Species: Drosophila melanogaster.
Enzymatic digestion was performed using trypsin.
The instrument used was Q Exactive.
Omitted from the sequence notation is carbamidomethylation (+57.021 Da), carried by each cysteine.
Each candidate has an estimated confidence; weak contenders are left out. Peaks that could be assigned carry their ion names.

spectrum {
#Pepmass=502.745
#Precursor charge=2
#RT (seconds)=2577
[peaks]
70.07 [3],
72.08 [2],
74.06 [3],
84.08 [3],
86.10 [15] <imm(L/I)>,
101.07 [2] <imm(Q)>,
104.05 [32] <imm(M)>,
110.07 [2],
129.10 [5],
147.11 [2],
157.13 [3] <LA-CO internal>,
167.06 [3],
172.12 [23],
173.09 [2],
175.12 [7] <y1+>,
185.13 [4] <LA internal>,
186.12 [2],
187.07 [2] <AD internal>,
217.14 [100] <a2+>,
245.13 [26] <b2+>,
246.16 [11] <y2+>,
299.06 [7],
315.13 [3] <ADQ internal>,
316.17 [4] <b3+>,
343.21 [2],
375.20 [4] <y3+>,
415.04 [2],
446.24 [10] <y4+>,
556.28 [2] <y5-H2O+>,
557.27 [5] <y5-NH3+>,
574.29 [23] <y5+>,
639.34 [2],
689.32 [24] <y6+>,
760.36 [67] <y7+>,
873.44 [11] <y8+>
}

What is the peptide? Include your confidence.
MLADQAEAR
ID confidence: 99%